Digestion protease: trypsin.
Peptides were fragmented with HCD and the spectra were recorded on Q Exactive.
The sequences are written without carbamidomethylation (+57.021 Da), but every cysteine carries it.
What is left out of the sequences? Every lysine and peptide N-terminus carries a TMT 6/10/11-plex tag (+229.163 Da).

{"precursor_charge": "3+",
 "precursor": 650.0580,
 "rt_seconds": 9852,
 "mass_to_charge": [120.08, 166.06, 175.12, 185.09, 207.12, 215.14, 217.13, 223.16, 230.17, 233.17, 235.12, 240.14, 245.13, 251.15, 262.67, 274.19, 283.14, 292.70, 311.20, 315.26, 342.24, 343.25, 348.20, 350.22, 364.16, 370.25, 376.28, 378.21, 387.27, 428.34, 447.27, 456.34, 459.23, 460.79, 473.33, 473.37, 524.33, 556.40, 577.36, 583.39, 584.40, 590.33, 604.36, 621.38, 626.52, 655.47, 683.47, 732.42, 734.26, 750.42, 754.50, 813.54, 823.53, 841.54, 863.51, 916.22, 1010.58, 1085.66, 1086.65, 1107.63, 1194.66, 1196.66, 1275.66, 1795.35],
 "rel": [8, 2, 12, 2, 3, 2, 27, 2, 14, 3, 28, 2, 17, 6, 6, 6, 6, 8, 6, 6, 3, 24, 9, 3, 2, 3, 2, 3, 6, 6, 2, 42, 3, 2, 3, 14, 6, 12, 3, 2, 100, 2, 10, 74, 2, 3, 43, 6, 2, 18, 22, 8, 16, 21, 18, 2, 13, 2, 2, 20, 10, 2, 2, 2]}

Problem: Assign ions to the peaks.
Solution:
120.08,immonium F
175.12,y1
185.09,SP internal
207.12,PH-28 internal
217.13,PF-28 internal
223.16,HL-28 internal
230.17,cleaved tag
235.12,PH internal
245.13,PF internal
251.15,HL internal
262.67,y4^2
274.19,y2
311.20,y5^2
315.26,a1
343.25,b1
348.20,PHL internal
350.22,HLV internal
364.16,EPH internal
370.25,y3-17
387.27,y3
428.34,a2
447.27,PHLV internal
456.34,b2
524.33,y4
556.40,a3
584.40,b3
604.36,y5-17
621.38,y5
655.47,a4
683.47,b4
732.42,y6-18
750.42,y6
754.50,b5
813.54,a6
823.53,b6-18
841.54,b6
863.51,y7
1010.58,y8
1085.66,b8
1107.63,y9
1194.66,y10

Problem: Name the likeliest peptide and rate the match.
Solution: LLQVASPFLEPHLVR
Confidence in the match: almost certain

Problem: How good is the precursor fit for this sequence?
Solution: Compared with the calculated m/z (650.0576), the error amounts to +0.7 ppm.

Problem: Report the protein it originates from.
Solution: Nuclear pore complex protein Nup155 (NUP155, O75694), residues 1052 to 1066.

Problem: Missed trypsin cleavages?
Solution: There are none.

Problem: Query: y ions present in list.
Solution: y1, y2, y3, y4, y5, y6, y7, y8, y9 and y10.